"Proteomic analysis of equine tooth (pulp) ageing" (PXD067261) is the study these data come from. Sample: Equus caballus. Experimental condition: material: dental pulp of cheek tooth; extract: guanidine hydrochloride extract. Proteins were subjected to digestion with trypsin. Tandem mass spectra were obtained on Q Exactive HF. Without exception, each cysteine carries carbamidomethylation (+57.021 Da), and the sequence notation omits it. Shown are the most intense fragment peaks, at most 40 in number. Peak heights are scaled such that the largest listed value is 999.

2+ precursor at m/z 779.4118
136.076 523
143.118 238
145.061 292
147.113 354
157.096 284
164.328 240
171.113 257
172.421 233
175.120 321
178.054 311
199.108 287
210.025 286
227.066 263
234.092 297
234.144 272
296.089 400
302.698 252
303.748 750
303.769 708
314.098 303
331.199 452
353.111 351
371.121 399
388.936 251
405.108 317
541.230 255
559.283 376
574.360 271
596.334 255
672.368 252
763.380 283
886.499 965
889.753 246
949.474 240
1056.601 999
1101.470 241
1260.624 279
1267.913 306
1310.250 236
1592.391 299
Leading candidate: EDSGIGILTLNNPSK
Confidence in the match: secure
Not ruled out: none
Theoretical neutral mass: 1556.8046 Da
Mass error: +2.9 ppm
Intensity explained: 35%
Bonds covered: 7 of 14
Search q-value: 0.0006
Measured neutral mass: 1556.809 Da
Order not fixed by the main ion series: E1-I5, G6-I7, L8-T9
Fragment assignments:
136.076 523 n/a
143.118 238 n/a
145.061 292 n/a
147.113 354 y1
157.096 284 n/a
164.328 240 n/a
171.113 257 n/a
172.421 233 n/a
175.120 321 n/a
178.054 311 n/a
199.108 287 n/a
210.025 286 n/a
227.066 263 b2-H2O
234.092 297 n/a
234.144 272 y2
296.089 400 n/a
302.698 252 n/a
303.748 750 n/a
303.769 708 n/a
314.098 303 b3-H2O
331.199 452 y3
353.111 351 n/a
371.121 399 b4-H2O
388.936 251 n/a
405.108 317 n/a
541.230 255 b6-H2O
559.283 376 y5
574.360 271 n/a
596.334 255 n/a
672.368 252 y6
763.380 283 n/a
886.499 965 y8
889.753 246 n/a
949.474 240 n/a
1056.601 999 y10
1101.470 241 n/a
1260.624 279 n/a
1267.913 306 n/a
1310.250 236 n/a
1592.391 299 n/a